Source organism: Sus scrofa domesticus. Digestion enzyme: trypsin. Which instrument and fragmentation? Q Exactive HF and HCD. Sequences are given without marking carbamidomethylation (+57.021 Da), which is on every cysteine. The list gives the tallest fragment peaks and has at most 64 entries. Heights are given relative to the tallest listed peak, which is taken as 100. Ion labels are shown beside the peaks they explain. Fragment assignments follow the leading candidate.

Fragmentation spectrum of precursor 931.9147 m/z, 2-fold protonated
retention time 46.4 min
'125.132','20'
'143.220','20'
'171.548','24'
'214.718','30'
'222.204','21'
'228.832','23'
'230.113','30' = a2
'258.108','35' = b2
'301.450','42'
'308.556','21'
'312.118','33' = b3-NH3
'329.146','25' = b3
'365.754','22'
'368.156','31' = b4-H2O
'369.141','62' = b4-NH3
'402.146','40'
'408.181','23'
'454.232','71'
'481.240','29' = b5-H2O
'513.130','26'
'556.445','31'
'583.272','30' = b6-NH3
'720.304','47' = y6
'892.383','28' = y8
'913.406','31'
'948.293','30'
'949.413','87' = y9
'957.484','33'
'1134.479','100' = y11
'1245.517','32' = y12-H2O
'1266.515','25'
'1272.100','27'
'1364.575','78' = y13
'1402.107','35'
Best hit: QEAGITEGQGTAGEEEEK (prob. 0.90)
Chemical formula: C74H119N21O35
Monoisotopic mass: 1861.8177 Da
Intensity explained: 52%
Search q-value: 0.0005
Stretches of unproven order: Q1-E2, G4-I5, T6-E7, G8-Q9, T11-A12, G13-K18